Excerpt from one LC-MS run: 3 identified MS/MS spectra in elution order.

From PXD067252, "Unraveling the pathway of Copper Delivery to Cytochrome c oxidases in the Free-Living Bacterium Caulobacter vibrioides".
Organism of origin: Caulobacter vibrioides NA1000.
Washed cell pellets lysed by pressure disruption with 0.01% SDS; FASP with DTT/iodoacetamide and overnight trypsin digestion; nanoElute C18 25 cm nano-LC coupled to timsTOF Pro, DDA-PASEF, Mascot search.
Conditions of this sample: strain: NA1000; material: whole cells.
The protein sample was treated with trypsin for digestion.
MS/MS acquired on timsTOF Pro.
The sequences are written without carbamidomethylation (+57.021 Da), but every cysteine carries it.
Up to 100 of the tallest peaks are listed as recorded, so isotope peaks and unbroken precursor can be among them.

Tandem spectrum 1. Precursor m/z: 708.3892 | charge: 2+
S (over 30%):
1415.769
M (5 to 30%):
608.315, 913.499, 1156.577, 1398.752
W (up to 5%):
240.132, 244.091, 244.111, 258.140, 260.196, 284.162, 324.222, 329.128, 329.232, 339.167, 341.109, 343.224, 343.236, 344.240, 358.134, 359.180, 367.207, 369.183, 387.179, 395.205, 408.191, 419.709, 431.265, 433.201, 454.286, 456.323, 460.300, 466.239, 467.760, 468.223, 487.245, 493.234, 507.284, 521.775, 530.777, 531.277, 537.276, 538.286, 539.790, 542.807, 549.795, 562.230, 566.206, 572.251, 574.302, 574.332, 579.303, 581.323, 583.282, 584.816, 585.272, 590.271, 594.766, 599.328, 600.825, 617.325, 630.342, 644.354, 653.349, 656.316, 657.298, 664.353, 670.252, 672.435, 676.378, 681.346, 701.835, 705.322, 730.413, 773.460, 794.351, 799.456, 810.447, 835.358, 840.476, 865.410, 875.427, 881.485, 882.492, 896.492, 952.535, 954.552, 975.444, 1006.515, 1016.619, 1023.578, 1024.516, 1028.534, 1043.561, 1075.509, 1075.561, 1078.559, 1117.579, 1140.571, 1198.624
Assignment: LSRPMTINQDLK
Certainty: 0.90
Other candidates: none close
Chemical formula: C60H106N18O19S | Error: +2.6 ppm | Order not fixed by the main ion series: L1-P4, M5-T6, Q9-D10, L11-K12
Marked peaks: 260.196 y2, 329.232 a3, 454.286 b4, 521.775 y9-NH3++, 599.328 y10-H2O++, 617.325 y5, 730.413 y6, 799.456 b7, 913.499 b8, 1024.516 b9-NH3, 1156.577 b10, 1198.624 y10-NH3, 1415.769 precursor

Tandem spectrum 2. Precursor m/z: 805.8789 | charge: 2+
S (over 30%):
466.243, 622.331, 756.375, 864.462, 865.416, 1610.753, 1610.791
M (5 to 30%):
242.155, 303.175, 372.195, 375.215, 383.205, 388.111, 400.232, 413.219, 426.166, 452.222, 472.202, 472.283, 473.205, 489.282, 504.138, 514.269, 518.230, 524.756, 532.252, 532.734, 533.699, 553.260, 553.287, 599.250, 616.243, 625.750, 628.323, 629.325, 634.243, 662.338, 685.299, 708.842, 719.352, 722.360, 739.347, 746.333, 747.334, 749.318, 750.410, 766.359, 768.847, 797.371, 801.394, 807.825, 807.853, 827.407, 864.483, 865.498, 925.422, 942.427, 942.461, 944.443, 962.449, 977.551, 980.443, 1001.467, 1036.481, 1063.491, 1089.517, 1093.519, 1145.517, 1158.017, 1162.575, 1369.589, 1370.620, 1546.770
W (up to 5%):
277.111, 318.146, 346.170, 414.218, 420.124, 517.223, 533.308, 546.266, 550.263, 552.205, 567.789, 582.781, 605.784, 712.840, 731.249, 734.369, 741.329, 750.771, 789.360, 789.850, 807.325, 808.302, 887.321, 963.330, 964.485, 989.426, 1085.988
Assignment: IQEM(+15.99)LDDQGVYAGR
Certainty: 0.99
Other candidates: none close
Chemical formula: C67H107N19O25S | Error: +1.6 ppm | Order not fixed by the main ion series: I1-Q2, E3-M4, D7-Q8, G9-V10, A12-R14
Marked peaks: 303.175 y3, 466.243 y4, 472.202 int LDDQ, 518.230 b4, 622.331 y6, 685.299 y12++, 746.333 b6, 747.334 b6 13C, 797.371 precursor-NH3++, 865.416 y8, 925.422 b8-CH4SO, 962.449 y9-H2O, 980.443 y9, 989.426 b8, 1093.519 y10, 1145.517 b10, 1369.589 y12, 1610.753 precursor
Probable second peptide in the scan: LNANYDRDTVYFDAGANNPQR/3 at m/z 805.38, with 400.232 y3, 514.269 y4, 756.375 y7, 827.407 y8

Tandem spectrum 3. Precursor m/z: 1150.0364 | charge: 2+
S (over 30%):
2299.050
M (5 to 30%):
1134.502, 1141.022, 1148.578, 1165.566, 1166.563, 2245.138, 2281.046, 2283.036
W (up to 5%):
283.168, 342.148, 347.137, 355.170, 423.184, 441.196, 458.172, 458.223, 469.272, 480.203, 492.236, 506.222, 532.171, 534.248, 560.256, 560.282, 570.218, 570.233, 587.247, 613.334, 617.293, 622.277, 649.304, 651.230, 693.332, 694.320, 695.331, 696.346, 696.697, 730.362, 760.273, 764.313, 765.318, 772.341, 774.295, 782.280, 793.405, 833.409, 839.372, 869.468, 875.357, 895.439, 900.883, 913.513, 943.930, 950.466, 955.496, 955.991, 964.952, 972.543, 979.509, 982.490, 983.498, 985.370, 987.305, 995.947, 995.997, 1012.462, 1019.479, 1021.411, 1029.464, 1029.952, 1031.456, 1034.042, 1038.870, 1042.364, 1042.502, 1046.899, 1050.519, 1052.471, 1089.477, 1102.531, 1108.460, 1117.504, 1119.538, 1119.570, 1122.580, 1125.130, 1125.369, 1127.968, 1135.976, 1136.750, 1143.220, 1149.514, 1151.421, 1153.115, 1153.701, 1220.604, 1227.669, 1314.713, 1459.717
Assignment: QLESM(+15.99)GETELPSSTVGEMVMK
Certainty: 0.90
Other candidates: none close
Chemical formula: C94H159N23O37S3 | Error: +6.7 ppm | Order not fixed by the main ion series: Q1-L2, M5-E9, P11-T14, G16-K21
Marked peaks: 441.196 b4-NH3, 458.223 b4, 587.247 b5-H2O, 694.320 y6, 774.295 b7-NH3, 793.405 y7, 875.357 b8-NH3, 964.952 y18++, 1021.411 b9, 1029.464 y19++, 1050.519 y10-H2O, 1134.502 b10, 1141.022 precursor-H2O++, 1165.566 y11, 1166.563 y11 13C, 2299.050 precursor